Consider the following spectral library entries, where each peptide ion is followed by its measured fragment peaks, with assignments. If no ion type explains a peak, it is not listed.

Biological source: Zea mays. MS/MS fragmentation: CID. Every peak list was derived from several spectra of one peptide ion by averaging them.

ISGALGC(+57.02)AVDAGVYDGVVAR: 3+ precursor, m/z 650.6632
329.176 62 b4
345.219 121 y3
442.258 83 b5
444.283 52 y4
501.307 426 y5
616.331 559 y6
641.300 35 b7-H2O
659.308 102 b7
702.350 77 a8
712.335 73 b8-H2O
730.343 204 b8
779.394 999 y7
829.413 83 b9
878.464 115 y8
935.482 292 y9
944.440 158 b10
1006.517 103 y10
1054.477 49 b12-H2O
1072.496 163 b12
1121.544 180 y11
Confidence in the match: 0.99

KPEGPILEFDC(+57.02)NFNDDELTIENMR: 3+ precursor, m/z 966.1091
420.195 218 y3
549.236 700 y4
622.346 150 b6
662.318 467 y5
700.820 162 b12(2+)
701.324 194 b12(2+) 13C
735.430 169 b7
763.366 999 y6
774.351 277 b13(2+)
831.374 175 b14(2+)
831.876 196 b14(2+) 13C
864.469 200 b8
876.449 448 y7
888.888 207 b15(2+)
960.097 260 parent-H2O(3+)
960.423 567 parent-NH3(3+)
1005.486 141 y8
1010.926 181 b17(2+)
1067.462 309 b18(2+)
1109.479 121 b19-NH3(2+)
1117.984 175 b19(2+)
1120.517 181 y9
1166.020 163 b20-NH3(2+)
1174.532 144 b20(2+)
1235.540 144 y10
1349.591 166 y11
Confidence in the match: 0.99